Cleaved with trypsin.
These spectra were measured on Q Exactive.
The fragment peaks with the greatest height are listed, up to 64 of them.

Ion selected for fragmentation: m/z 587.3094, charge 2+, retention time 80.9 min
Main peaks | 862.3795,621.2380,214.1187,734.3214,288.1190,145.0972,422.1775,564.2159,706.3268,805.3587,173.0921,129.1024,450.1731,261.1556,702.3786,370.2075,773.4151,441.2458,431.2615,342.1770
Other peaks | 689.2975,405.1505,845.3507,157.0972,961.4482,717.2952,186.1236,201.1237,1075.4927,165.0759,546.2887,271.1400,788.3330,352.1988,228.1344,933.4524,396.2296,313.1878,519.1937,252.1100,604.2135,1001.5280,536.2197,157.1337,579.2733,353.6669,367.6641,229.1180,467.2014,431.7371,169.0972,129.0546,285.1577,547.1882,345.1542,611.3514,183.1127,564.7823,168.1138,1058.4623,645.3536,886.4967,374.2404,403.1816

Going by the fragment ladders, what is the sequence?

The 2+ precursor at m/z 587.3094 corresponds to a neutral mass of 1172.604 Da.

Reading the y ions from the C-terminus, with water plus a proton (19.018) as the start:
y? 261.1556: +242.1378 = a gap that fits E + L/I, or K + N (order open)
y? 374.2404: +113.0848 = L/I
y? 431.2615: +57.0211 = G
y? 546.2887: +115.0272 = D
y? 645.3536: +99.0649 = V
y? 702.3786: +57.0250 = G
y? 773.4151: +71.0365 = A
y? 886.4967: +113.0816 = L/I
y? 1001.5280: +115.0313 = D
Last y ion to MH+: 172.08 = a gap that fits A + T (order open)

Reading from the N-terminal end, the b series starts at a proton (1.007):
b2 173.0921: +172.0848 = a gap that fits A + T (order open)
b3 288.1190: +115.0269 = D

So far the sequence reads [gap 172.0848]DLAGVDGL[gap 242.1378], with masses in place of the unread parts. L is written for L/I.

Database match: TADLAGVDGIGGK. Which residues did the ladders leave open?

Gap 172.0848 -> TA (172.085)
Gap 242.1378 -> GGK (242.138)
Whole peptide: calculated 1172.604 Da, measured 1172.604.

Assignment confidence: very strong
Fragment annotation: 261.1556 y3 +GGK, 374.2404 y4 +I, 431.2615 y5 +G, 546.2887 y6 +D, 645.3536 y7 +V, 702.3786 y8 +G, 773.4151 y9 +A, 886.4967 y10 +L, 1001.5280 y11 +D, 173.0921 b2 +TA, 288.1190 b3 +D, 129.1024 y1-H2O, 186.1236 y2-H2O, 145.0972 a2, 228.1344 int AGV, 285.1577 int GIGG